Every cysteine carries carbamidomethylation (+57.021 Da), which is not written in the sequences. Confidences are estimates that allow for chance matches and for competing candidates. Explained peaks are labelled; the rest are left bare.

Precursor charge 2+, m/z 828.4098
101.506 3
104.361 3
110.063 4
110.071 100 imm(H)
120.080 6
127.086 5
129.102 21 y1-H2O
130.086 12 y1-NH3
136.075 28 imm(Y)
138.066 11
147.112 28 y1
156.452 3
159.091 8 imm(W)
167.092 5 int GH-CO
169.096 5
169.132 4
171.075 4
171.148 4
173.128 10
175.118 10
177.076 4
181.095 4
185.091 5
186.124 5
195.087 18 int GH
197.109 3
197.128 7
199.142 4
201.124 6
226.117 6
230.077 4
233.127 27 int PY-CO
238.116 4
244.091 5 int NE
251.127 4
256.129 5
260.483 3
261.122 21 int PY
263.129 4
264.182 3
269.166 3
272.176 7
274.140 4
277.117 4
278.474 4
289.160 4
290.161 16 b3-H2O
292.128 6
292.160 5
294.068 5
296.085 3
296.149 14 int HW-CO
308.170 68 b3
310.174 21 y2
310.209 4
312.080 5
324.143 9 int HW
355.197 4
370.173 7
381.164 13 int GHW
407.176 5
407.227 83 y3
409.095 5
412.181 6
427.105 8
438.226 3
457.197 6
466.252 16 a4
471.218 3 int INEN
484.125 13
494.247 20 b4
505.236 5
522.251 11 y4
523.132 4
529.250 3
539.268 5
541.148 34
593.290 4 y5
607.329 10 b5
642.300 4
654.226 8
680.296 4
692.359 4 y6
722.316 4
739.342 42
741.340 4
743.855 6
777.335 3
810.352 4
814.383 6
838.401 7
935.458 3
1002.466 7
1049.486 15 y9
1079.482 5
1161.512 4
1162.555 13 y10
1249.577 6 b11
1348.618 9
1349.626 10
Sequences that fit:
* IGHWINENVADPYK	99%
Calculated mass: 1654.8104 Da
Order taken from the database: I1-H3, N6-N8

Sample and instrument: Peptides were produced with trypsin as the protease. Data were collected with HCD fragmentation on Q Exactive.